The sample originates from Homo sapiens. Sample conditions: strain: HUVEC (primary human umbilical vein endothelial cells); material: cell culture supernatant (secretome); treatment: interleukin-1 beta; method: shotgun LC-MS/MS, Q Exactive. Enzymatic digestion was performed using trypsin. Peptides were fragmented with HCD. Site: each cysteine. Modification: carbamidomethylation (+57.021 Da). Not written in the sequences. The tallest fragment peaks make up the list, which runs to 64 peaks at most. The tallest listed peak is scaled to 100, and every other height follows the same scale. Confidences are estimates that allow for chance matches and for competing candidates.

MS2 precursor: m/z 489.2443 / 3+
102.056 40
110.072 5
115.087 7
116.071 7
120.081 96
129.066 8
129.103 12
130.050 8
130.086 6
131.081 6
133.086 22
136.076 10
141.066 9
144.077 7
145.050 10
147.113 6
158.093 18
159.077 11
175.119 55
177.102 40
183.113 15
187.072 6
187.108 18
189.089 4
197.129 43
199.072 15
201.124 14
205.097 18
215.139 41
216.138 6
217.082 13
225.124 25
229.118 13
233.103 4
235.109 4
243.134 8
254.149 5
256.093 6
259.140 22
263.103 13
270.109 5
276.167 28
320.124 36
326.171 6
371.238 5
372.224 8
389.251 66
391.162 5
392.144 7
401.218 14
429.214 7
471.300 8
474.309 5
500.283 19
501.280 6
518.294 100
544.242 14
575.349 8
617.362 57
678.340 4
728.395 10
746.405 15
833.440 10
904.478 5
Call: ELGFDASEVELTR
Probability correct: 99%
Other candidates: none in contention
Formula: C63H100N16O24; Calculated mass: 1464.7096 Da; Share of listed intensity explained: 76%; Neutral mass: 1464.711 Da; Order taken from the database: E1-L2, G3-D5
Peak labels: 518.294 -> y4; 120.081 -> imm(F); 389.251 -> y3; 617.362 -> y5; 175.119 -> y1; 215.139 -> a2; 177.102 -> int. GF-CO; 102.056 -> a1; 320.124 -> int. GFD; 276.167 -> y2; 225.124 -> b2-H2O; 259.140 -> y2-NH3; 500.283 -> y4-H2O; 205.097 -> int. GF; 158.093 -> y1-NH3; 746.405 -> y6; 199.072 -> int. SE-H2O; 544.242 -> b5-H2O; 201.124 -> int. EV-CO; 229.118 -> int. EV; 263.103 -> int. FD; 217.082 -> int. SE; 159.077 -> int. AS; 728.395 -> y6-H2O; 833.440 -> y7; 141.066 -> int. AS-H2O; 243.134 -> b2; 372.224 -> y3-NH3; 429.214 -> b4-H2O; 187.072 -> int. DA; 131.081 -> int. AS-CO; 904.478 -> y8; 391.162 -> int. GFDA; 371.238 -> y3-H2O; 189.089 -> int. SE-CO; 235.109 -> int. FD-CO